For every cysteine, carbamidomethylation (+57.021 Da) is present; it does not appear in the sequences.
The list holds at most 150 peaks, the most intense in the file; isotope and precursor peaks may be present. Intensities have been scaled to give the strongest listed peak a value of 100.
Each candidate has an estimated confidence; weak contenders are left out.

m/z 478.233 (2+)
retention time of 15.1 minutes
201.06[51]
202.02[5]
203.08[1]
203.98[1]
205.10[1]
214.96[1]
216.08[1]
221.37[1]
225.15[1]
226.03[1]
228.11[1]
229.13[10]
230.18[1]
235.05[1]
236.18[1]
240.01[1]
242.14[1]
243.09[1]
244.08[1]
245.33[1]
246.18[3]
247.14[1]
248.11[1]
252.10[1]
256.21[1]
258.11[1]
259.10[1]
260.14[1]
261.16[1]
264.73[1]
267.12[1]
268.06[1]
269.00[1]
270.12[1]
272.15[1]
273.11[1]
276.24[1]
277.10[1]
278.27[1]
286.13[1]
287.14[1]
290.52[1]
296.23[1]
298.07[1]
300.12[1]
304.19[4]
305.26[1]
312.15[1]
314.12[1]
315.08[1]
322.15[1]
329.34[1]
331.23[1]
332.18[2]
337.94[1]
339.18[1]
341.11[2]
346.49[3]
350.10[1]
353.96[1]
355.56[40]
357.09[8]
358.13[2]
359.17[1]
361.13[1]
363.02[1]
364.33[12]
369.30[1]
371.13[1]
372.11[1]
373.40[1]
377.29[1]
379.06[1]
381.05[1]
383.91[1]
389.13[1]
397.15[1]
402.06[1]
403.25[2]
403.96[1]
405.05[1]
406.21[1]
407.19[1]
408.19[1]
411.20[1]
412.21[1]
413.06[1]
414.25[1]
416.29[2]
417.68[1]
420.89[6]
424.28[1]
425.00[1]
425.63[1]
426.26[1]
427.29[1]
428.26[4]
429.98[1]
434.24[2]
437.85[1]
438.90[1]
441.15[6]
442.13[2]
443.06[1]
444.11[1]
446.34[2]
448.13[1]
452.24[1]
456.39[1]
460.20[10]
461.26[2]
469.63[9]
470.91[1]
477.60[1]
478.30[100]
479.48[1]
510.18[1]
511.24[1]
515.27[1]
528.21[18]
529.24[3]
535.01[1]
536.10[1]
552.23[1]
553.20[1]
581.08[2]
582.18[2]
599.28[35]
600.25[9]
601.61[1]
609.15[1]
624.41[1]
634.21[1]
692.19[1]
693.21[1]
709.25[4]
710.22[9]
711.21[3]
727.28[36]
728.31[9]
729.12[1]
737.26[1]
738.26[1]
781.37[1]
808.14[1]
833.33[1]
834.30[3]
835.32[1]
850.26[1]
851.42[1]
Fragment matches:
304.19  y_2 +ER
441.15  y_3 +H
528.21  y_4 +S
599.28  y_5 +A
727.28  y_6 +Q
364.33  y_6 2+
420.89  y_7 2+ +I
229.13  b_2 +DI
357.09  b_3 +Q
428.26  b_4 +A
709.25  y_6-H2O
710.22  y_6-NH3
201.06  a_2
358.13  b_3 M+1
442.13  y_3 M+1
529.24  y_4 M+1
600.25  y_5 M+1
711.21  y_6-NH3 M+1
728.31  y_6 M+1
Putative IDs: {"DIQASHER": "99%"}
Modified residues: none
Formula: C38H62N14O15
Theoretical neutral mass: 954.4519 Da
Explained intensity: 46%
Protein: UPF0157 protein YqkA (yqkA, P54564)
Protein's organism: Bacillus subtilis
Order not fixed by the main ion series: E7-R8

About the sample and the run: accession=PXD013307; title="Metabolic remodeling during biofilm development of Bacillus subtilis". Sample source (organism): Bacillus subtilis subsp. subtilis NCIB 3610 = ATCC 6051 = DSM 10. Conditions of this sample: strain: NCIB 3610; material: pellicle biofilm cells; time: 28 h. Digestion: trypsin. The fragments were produced by HCD. Expect fragment mass errors of up to 0.5 m/z.